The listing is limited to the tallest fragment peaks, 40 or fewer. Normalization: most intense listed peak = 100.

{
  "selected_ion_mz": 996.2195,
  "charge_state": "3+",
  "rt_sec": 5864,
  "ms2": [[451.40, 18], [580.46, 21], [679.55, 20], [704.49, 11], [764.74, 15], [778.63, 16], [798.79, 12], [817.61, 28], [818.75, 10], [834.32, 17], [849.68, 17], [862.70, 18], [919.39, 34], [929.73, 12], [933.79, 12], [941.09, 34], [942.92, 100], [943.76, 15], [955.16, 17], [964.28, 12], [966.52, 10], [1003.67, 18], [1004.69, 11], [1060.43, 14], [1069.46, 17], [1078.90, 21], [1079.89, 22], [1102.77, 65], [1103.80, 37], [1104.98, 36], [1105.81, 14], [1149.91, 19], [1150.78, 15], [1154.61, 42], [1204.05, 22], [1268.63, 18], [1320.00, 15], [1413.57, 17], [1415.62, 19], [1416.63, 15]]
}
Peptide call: no confident match
Observed mass: 2985.637 Da

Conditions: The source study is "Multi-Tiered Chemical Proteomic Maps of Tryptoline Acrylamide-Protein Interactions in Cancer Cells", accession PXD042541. Sample species: Homo sapiens. Human cancer cells treated with alkynylated stereoprobes; labelled proteins enriched and analysed by multiplexed chemoproteomic LC-MS/MS on Orbitrap Fusion/Eclipse. Recorded for this sample: strain: Ramos; material: cells. Peptides were produced with trypsin as the protease. Precursors were fragmented using CID. Fragment m/z values are accurate only to about 0.5.